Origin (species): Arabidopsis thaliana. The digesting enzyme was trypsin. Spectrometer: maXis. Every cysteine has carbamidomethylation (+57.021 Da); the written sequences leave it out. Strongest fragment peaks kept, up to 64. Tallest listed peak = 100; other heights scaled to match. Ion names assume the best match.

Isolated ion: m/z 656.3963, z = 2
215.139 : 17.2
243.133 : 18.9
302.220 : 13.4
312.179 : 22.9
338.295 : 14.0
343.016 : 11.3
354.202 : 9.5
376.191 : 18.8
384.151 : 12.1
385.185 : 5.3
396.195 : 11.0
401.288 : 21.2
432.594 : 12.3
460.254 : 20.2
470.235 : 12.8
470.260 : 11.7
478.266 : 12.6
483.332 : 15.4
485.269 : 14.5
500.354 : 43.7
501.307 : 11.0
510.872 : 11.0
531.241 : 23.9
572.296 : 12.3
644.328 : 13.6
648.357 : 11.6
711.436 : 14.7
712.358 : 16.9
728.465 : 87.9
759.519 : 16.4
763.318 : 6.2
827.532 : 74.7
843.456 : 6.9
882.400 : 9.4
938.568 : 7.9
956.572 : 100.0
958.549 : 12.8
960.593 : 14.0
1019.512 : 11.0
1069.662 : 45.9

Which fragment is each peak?
956.572,y8
728.465,y6
827.532,y7
1069.662,y9
500.354,y4
401.288,y3
243.133,b2
215.139,a2
483.332,y4-NH3
711.436,y6-NH3
938.568,y8-H2O

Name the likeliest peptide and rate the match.
EIIEVLDVLLR, 99%

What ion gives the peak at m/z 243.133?
Ion b2 is the peak at m/z 243.133: the first 2 residues (EI), charge 1+.

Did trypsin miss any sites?
It has none.

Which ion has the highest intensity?
That peak, m/z 956.572, is y8: the last 8 residues (EVLDVLLR), charge 1+.